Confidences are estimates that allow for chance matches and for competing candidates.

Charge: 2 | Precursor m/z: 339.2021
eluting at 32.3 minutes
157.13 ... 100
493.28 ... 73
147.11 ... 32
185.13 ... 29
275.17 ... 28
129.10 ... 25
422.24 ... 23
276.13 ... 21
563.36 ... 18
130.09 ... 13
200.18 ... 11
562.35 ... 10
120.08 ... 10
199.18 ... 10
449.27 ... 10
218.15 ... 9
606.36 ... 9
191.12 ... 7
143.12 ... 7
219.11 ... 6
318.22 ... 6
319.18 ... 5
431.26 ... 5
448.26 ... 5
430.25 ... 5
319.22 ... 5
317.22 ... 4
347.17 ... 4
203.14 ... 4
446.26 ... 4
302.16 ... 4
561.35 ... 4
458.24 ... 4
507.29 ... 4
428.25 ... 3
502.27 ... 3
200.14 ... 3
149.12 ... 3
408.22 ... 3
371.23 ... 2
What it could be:
1. ALAFGAK (near certain)
Mods: none; Monoisotopic mass: 676.3908 Da; Bonds covered: 6 of 6; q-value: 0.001; Order taken from the database: none
Assignments: a2 = 157.13 | y5 = 493.28 | y1 = 147.11 | b2 = 185.13 | y3 = 275.17 | y1-H2O = 129.10 | y4 = 422.24 | int(AFG) = 276.13 | y1-NH3 = 130.09 | imm(F) = 120.08 | y2 = 218.15 | y6 = 606.36 | int(AF-CO) = 191.12 | int(AF) = 219.11 | int(AFGA) = 347.17 | y2-H2O = 200.14

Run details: This one is from Marchantia polymorpha. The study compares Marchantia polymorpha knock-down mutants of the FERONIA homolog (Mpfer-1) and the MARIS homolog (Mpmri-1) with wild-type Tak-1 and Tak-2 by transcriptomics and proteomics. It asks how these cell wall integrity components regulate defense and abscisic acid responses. Sample conditions: run type: fraction series; material: thallus with rhizoids; pooled conditions: Tak-1, Tak-2, Mpfer-1, Mpmri-1; extract: strong cation exchange fractionation; fraction: SCX fraction 5. Protein digestion was performed with trypsin. Setup: Q Exactive Plus, HCD.